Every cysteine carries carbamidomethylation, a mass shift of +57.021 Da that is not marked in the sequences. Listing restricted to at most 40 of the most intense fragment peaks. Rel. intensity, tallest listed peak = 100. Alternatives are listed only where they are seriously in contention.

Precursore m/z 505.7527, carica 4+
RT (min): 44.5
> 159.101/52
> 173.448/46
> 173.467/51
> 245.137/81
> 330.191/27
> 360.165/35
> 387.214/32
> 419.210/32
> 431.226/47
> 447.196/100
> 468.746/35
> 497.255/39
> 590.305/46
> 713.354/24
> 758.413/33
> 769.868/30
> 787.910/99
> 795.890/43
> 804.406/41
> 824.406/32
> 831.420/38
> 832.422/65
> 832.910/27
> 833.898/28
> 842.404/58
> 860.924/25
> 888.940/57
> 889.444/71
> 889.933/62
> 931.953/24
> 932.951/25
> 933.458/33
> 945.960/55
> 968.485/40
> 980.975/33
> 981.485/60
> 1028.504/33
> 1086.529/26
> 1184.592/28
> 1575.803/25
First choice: ELGGGGPQESVGVRPHSDNK
Chance of being right: 99%
Runners-up: nothing close
Modifications: none
Molecular formula: C83H134N28O31
Calculated monoisotopic mass: 2018.9770 Da
Precursor error: +2.3 ppm
Explained intensity: 55%
Backbone bonds with an ion: 11 of 19
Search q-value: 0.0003
From protein: Rho GTPase-activating protein 23 (Arhgap23, Q69ZH9)
Measured neutral mass: 2018.982 Da
Residues whose order the peaks leave open: E1-G4, G6-Q8, S10-V11, R14-H16
Peak identities:
245.137,z2 +NK
360.165,z3 +D
447.196,z4 +S
419.210,z7^2 +RPH
468.746,z8^2 +V
497.255,z9^2 +G
590.305,z11^2 +SV
795.890,z15^2
824.406,z16^2 +G
431.226,c5
713.354,c8 +GPQ
842.404,c9 +E
1028.504,c11 +SV
1184.592,c13 +GV
787.910,c16^2 +RPH
831.420,c17^2 +S
888.940,c18^2 +D
945.960,c19^2 +N
889.444,c18^2+i

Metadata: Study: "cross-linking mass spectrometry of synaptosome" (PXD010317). The sample was taken from Mus musculus. The sample: run type: fraction series; strain: C57BL/6; material: cerebellum; extract: synaptosome fraction; treatment: DSSO cross-linking; fraction: SCX fraction 18. Proteins were proteolysed with trypsin. Precursors were fragmented using ETD; instrument: LTQ Orbitrap Elite.